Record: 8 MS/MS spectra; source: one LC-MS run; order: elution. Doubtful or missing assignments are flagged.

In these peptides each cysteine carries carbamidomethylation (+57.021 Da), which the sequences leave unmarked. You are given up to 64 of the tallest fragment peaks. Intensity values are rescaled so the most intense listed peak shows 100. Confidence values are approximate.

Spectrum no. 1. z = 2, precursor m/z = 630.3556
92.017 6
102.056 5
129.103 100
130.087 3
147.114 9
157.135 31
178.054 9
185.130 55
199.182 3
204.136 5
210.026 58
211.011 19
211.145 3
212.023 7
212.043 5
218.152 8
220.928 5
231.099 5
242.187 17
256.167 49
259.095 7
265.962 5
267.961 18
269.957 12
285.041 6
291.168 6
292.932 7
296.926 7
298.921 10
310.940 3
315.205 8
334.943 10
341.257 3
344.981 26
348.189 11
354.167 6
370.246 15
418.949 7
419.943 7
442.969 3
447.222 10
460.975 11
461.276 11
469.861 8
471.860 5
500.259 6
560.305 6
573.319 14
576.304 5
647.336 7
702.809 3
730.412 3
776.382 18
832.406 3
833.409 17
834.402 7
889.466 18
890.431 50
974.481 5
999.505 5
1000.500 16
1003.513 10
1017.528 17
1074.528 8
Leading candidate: LKQLEADIGSGK with an M+1 precursor
Estimated confidence: 99%
Mods: none; Chemical formula: C54H95N15O19; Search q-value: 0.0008
Ion assignments: y1+ = 147.114 | y2+ = 204.136 | y3+ = 291.168 | y4+ = 348.189 | y5+ = 461.276 | y6+ = 576.304 | y7+ = 647.336 | y8+ = 776.382 | y9+ = 889.466 | y10+ = 1017.528 | y11++ = 573.319 | b2+ = 242.187 | b3+ = 370.246 | y1-H2O+ = 129.103 | y1-NH3+ = 130.087 | y10-H2O+ = 999.505 | y10-NH3+ = 1000.500 | y10-H2O++ = 500.259 | Imm-E = 102.056

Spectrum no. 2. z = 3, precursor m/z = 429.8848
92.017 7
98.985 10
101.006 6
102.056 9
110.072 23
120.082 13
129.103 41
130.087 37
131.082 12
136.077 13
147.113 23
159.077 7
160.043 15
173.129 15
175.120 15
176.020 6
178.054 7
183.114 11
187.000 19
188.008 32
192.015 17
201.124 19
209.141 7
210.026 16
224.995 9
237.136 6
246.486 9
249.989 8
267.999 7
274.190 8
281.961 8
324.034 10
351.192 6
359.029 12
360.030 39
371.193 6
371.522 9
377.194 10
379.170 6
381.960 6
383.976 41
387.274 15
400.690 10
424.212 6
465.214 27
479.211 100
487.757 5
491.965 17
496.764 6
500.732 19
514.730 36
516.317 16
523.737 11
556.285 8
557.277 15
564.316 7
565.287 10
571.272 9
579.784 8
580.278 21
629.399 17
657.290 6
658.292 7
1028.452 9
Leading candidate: no peptide assigned

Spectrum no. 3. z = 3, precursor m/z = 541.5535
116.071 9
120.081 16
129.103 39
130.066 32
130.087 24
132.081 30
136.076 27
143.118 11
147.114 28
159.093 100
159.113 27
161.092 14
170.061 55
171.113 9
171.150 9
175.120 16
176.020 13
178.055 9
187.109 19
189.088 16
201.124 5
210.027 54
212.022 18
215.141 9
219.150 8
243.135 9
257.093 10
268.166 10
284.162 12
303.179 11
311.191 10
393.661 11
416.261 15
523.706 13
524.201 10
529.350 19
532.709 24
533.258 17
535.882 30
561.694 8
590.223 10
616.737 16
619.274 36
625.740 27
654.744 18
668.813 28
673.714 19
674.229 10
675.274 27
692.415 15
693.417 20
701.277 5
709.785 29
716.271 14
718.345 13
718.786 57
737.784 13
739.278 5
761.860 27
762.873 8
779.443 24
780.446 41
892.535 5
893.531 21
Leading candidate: WSVADYDACEAGIK + a calcium ion in place of two protons (+37.947 Da) (site open)
Estimated confidence: 90%
Ion assignments: y1+ = 147.114 | y3++ = 159.113 | y7++ = 393.661 | y9++ = 532.709 | y10++ = 590.223 | y11++ = 625.740 | y12++ = 675.274 | y13++ = 718.786 | y1-H2O+ = 129.103 | y1-NH3+ = 130.087 | y9-H2O++ = 523.706 | y9-NH3++ = 524.201 | y11-H2O++ = 616.737 | y13-H2O++ = 709.785 | precursor-NH3+++ = 535.882 | Imm-Y = 136.076 | Imm-W = 159.093

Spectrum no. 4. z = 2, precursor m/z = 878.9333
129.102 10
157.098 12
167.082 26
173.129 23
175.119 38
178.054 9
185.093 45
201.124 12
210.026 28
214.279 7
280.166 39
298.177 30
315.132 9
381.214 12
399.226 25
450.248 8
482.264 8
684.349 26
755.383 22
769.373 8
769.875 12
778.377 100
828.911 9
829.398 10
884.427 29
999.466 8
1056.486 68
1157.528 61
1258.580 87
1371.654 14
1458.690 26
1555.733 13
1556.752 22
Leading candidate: VTPSLTTGDEASFFQR with an M+1 precursor
Estimated confidence: 99%
Mods: none; Chemical formula: C77H118N20O27; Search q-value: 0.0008
Ion assignments: y1+ = 175.119 | y3+ = 450.248 | y5+ = 684.349 | y6+ = 755.383 | y7+ = 884.427 | y8+ = 999.466 | y9+ = 1056.486 | y10+ = 1157.528 | y11+ = 1258.580 | y12+ = 1371.654 | y13+ = 1458.690 | y14+ = 1555.733 | y14++ = 778.377 | y15++ = 828.911 | b2+ = 201.124 | b3+ = 298.177 | y14-H2O++ = 769.373 | b3-H2O+ = 280.166 | a2+ = 173.129 | int. PS-CO = 157.098 | int. PS-H2O = 167.082 | int. PS = 185.093 | int. TPSL = 399.226 | y14-H2O++ isotope = 769.875

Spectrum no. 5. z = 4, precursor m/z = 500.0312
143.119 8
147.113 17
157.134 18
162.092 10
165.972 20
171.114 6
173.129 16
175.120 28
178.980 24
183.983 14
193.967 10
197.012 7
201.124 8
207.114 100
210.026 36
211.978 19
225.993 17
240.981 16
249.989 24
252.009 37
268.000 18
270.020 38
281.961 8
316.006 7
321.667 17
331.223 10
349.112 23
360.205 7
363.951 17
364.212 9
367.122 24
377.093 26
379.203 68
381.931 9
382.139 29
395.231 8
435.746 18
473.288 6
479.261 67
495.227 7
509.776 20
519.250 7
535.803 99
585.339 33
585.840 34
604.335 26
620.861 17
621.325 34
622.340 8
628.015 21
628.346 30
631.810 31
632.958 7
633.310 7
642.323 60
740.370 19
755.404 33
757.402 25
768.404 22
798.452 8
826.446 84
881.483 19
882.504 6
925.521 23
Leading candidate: LAARDDLAVLSIPEAERR with an M+2 precursor
Estimated confidence: 99%
Mods: none; Chemical formula: C85H147N27O28; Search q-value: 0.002
Ion assignments: y1+ = 175.120 | y2+ = 331.223 | y6+ = 757.402 | y6++ = 379.203 | y7++ = 435.746 | y8++ = 479.261 | y9++ = 535.803 | y10++ = 585.339 | y11++ = 620.861 | y16+++ = 604.335 | y17+++ = 628.015 | b6+ = 642.323 | b6++ = 321.667 | b7+ = 755.404 | b8+ = 826.446 | b9+ = 925.521 | y6-NH3+ = 740.370 | a2+ = 157.134 | a8+ = 798.452 | int. AV-CO = 143.119 | int. AV = 171.114 | int. LS-CO = 173.129 | int. LS = 201.124 | y10++ isotope = 585.840 | y17+++ isotope = 628.346

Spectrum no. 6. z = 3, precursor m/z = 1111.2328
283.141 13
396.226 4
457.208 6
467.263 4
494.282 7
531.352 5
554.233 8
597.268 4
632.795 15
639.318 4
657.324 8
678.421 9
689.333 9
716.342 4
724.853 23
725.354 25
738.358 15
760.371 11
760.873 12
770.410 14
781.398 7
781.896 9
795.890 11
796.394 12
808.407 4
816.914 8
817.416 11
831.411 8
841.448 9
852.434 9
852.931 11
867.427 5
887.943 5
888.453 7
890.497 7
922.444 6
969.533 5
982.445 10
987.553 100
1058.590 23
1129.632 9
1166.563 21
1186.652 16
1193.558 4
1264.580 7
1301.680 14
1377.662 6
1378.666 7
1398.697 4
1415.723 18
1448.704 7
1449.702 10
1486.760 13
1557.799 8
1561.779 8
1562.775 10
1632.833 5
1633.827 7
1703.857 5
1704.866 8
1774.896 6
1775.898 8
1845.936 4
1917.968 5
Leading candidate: ALPGDHFPSPFPNAIAAAAANN[+0.9840]GAAPPDFSLIAK
Estimated confidence: 98%
Mods: deamidation on N22; Chemical formula: C153H227N39O45; Precursor error: +2.8 ppm; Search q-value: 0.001
Ion assignments: y5+ = 531.352 | y6+ = 678.421 | y8+ = 890.497 | y9+ = 987.553 | y9++ = 494.282 | y10+ = 1058.590 | y11+ = 1129.632 | y12+ = 1186.652 | y13+ = 1301.680 | y14+ = 1415.723 | y15+ = 1486.760 | y16+ = 1557.799 | b7+ = 738.358 | b9+ = 922.444 | b11+ = 1166.563 | b13+ = 1377.662 | b13++ = 689.333 | b14+ = 1448.704 | b14++ = 724.853 | b15+ = 1561.779 | b15++ = 781.398 | b16+ = 1632.833 | b16++ = 816.914 | b17+ = 1703.857 | b17++ = 852.434 | b18+ = 1774.896 | b18++ = 887.943 | b19+ = 1845.936 | y14-NH3+ = 1398.697 | b14-NH3++ = 716.342 | b16-NH3++ = 808.407 | int. PNA = 283.141 | int. PNAI = 396.226 | int. PPDF = 457.208 | int. PNAIA = 467.263 | int. PPDFSL = 657.324 | b14++ isotope = 725.354 | b15++ isotope = 781.896 | b16++ isotope = 817.416 | b17++ isotope = 852.931 | b18++ isotope = 888.453 | b13+ isotope = 1378.666 | b14+ isotope = 1449.702 | b15+ isotope = 1562.775 | b16+ isotope = 1633.827 | b17+ isotope = 1704.866 | b18+ isotope = 1775.898

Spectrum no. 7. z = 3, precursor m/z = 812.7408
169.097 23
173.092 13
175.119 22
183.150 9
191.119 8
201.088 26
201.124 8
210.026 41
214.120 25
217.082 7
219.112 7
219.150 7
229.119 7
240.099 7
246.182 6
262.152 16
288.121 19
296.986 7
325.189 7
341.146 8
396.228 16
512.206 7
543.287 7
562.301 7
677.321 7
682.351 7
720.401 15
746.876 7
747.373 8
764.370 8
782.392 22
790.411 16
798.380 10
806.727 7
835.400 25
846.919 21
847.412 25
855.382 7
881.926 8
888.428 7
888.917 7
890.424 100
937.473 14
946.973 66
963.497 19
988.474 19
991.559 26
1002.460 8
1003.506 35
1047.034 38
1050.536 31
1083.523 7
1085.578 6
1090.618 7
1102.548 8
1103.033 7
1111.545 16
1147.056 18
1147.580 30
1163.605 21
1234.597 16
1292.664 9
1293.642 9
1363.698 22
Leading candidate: AAAESLLSEAEAELSKAEMLESR with an M+1 precursor
Estimated confidence: 99%
Mods: none; Chemical formula: C101H171N27O40S; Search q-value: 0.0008
Ion assignments: y1+ = 175.119 | y2+ = 262.152 | y6+ = 764.370 | y7+ = 835.400 | y8+ = 963.497 | y9+ = 1050.536 | y10+ = 1163.605 | y11+ = 1292.664 | y12+ = 1363.698 | y12++ = 682.351 | y13++ = 746.876 | y14++ = 782.392 | y15++ = 846.919 | y16++ = 890.424 | y17++ = 946.973 | y18++ = 1003.506 | y19++ = 1047.034 | y20++ = 1111.545 | y21++ = 1147.056 | b3+ = 214.120 | b6+ = 543.287 | y16-NH3++ = 881.926 | y20-H2O++ = 1102.548 | y20-NH3++ = 1103.033 | precursor-NH3+++ = 806.727 | int. AE-CO = 173.092 | int. AE = 201.088 | int. SL = 201.124 | int. ES = 217.082 | int. AES = 288.121 | y13++ isotope = 747.373

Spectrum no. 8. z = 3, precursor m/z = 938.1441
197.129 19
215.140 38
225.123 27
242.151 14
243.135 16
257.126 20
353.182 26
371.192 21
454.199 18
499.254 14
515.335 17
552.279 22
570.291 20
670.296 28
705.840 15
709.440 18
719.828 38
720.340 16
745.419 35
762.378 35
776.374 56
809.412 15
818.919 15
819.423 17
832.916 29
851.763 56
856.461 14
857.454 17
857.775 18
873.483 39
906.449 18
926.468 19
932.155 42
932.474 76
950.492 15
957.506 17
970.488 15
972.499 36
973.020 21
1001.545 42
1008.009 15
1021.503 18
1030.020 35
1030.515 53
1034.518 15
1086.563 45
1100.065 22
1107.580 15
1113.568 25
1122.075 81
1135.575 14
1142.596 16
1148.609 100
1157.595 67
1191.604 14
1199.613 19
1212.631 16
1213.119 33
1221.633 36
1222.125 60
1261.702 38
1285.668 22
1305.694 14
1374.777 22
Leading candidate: no reliable match

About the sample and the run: Proteins were digested with trypsin. Run on Q Exactive.